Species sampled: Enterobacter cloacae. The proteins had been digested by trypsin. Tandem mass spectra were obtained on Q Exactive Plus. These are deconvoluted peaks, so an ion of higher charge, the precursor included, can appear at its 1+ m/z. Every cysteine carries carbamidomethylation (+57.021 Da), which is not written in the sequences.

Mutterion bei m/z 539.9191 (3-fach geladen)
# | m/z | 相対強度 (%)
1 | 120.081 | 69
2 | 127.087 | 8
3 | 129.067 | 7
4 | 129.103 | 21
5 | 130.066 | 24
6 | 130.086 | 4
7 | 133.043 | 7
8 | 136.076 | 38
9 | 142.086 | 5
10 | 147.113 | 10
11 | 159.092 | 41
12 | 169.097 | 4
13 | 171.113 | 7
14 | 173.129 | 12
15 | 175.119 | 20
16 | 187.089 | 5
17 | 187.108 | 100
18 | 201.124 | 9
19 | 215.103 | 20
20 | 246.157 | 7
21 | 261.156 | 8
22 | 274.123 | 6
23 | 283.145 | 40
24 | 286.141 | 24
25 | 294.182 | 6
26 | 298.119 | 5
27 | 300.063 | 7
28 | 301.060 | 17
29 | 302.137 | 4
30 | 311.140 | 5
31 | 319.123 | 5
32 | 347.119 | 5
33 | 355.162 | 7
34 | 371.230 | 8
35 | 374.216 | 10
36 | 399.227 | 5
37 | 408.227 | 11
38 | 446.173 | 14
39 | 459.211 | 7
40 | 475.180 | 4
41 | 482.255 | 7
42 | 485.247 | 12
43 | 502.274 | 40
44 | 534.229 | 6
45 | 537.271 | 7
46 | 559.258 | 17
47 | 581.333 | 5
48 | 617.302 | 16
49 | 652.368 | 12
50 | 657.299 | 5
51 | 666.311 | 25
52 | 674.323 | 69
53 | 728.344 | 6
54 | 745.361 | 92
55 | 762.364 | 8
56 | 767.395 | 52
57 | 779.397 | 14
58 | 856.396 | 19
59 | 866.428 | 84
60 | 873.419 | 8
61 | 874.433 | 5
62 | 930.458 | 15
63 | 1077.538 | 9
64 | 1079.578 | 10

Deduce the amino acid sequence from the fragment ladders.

The precursor m/z of 539.9191 at charge 3+ translates to a neutral mass of 1616.735 Da.

y ions, from the C-terminus, starting at water plus a proton (19.018):
y1 175.119: +156.101 = R
y2 246.157: +71.038 = A
y3 374.216: +128.059 = Q
y4 502.274: +128.058 = Q
y5 617.302: +115.028 = D
y6 674.323: +57.021 = G
y7 745.361: +71.038 = A
y8 873.419: +128.058 = Q
From the final y ion to the full peptide (MH+): 744.32 = a stretch of undetermined residues

b series (read from the N-terminus; start 1.007, a proton):
b2 171.113: +170.106 = maybe A + V, or G + L/I; order not shown
b3 286.141: +115.028 = D
b4 399.227: +113.086 = L/I
b5 559.258: +160.031 = C(+57.02)

Given the precursor mass, the b ion at 559.258 and the y ion at 873.419 break bonds that are 186.07 apart: W

Result: [170.106 Da]DLCWQAGDQQAR, incomplete where a mass is shown. I and L are not distinguished.

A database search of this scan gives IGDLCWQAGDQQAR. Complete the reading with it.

170.106 Da is IG, whose residues add up to 170.106.
Its calculated mass is 1616.737 Da, and the precursor gives 1616.735.

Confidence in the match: high
Identified fragments:
133.043  imm C(cam)
159.092  imm W
171.113  b2
175.119  y1
246.157  y2
286.141  b3
371.230  a4
374.216  y3
399.227  b4
446.173  GDLC internal
475.180  CWQ internal
485.247  y4-NH3
502.274  y4
559.258  b5
617.302  y5
657.299  y6-NH3
674.323  y6
745.361  y7
856.396  y8-NH3
873.419  y8